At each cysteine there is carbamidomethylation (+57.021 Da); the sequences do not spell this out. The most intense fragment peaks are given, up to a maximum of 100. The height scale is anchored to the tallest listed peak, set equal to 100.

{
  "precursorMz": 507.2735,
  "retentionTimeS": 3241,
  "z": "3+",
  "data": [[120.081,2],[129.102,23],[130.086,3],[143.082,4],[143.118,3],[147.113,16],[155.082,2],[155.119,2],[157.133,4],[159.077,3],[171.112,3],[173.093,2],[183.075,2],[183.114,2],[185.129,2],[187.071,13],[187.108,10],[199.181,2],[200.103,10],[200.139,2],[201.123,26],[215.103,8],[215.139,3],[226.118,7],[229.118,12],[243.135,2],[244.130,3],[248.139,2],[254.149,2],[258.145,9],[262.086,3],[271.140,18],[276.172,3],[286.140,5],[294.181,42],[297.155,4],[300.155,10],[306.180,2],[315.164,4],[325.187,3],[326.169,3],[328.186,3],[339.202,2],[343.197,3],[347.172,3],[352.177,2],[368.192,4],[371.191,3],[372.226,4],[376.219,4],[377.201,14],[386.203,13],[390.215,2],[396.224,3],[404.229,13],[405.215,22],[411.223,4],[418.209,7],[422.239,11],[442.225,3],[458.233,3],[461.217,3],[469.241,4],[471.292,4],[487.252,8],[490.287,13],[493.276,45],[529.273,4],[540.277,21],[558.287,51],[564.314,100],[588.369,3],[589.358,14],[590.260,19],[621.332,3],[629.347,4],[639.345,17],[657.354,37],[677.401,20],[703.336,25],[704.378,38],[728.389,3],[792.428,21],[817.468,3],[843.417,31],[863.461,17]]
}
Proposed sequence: ADKATAVADIAAQFK (0.99)
Calculated monoisotopic mass: 1518.8042 Da | Precursor mass error: -3.6 ppm | Explained intensity: 74% | Bonds covered: 13 of 14 | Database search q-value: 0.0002 | Protein match: Large ribosomal subunit protein uL10 (rplJ, P9WHE7) | Protein's organism: Mycobacterium tuberculosis
Peak annotations:
- 147.113: y1
- 294.181: y2
- 422.239: y3
- 493.276: y4
- 564.314: y5
- 677.401: y6
- 339.202: y6(2+)
- 792.428: y7
- 863.461: y8
- 187.071: b2
- 315.164: b3
- 386.203: b4
- 487.252: b5
- 244.130: b5(2+)
- 558.287: b6
- 657.354: b7
- 728.389: b8
- 843.417: b9
- 129.102: y1-H2O
- 130.086: y1-NH3
- 276.172: y2-H2O
- 404.229: y3-H2O
- 405.215: y3-NH3
- 297.155: b3-H2O
- 368.192: b4-H2O
- 469.241: b5-H2O
- 540.277: b6-H2O
- 639.345: b7-H2O
- 159.077: a2
- 143.082: internal AA
- 143.118: internal AV-CO
- 155.082: internal AT-H2O
- 157.133: internal IA-CO
- 171.112: internal AV
- 173.093: internal AT
- 185.129: internal IA
- 200.103: internal AQ
- 200.139: internal KA
- 201.123: internal DI-CO
- 229.118: internal DI
- 271.140: internal AAQ
- 286.140: internal VAD
- 300.155: internal ADI
- 343.197: internal ATAV
- 347.172: internal AQF
- 371.191: internal ADIA
- 372.226: internal KATA
- 418.209: internal AAQF
- 120.081: imm F

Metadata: The sample was taken from Mycobacterium tuberculosis TBR27. Proteins were cut into peptides with trypsin. Which instrument? Q Exactive.